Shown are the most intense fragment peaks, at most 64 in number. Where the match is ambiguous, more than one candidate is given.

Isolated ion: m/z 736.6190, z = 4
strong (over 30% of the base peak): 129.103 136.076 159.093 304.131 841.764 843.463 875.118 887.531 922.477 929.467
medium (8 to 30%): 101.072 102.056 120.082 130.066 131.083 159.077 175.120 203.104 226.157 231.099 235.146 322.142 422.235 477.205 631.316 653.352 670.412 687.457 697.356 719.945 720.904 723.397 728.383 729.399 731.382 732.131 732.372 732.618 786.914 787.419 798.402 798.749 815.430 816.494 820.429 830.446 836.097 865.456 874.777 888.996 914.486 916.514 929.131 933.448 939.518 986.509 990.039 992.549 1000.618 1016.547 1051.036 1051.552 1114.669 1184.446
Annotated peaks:
mz,ion
102.056,immonium E
120.082,immonium F
131.083,a2
136.076,immonium Y
159.077,b2
175.120,y1
304.131,b3-H2O
322.142,b3
670.412,y12++
687.457,y6
719.945,y13++
732.372,parent-NH3++++
732.618,parent-NH3++++ isotope
816.494,y7
841.764,y21+++
874.777,y22+++
875.118,y22+++ isotope
887.531,y8
929.131,y23+++
929.467,y23+++ isotope
1000.618,y9
1114.669,y10
Sequence: GTYVMM(ox)FDHYEDVPKNIAEGIITKR
Conf.: possible
Lower-ranked matches: GTYVM(ox)MFDHYEDVPKNIAEGIITKR (possible)
The site of the modification is ambiguous.
Protein's organism: Acididesulfobacillus acetoxydans | Observed mass: 2942.447 Da

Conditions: The sample originates from Acididesulfobacillus acetoxydans. Cells sonicated, proteins reduced, alkylated, captured by protein aggregation capture, trypsin digested, C8 cleanup; nanoLC EASY-nLC1000 C18 50 min gradient, Orbitrap Exploris 480 DDA, MaxQuant LFQ. Conditions of this sample: strain: DSM 29876; material: cells; medium: anoxic basal medium with glycerol and yeast extract; time: mid-exponential phase; treatment: sulfate as electron acceptor (20 mM sulfate). The enzyme used for digestion was trypsin. Tandem mass spectra were obtained on Orbitrap Exploris 480 by means of HCD fragmentation.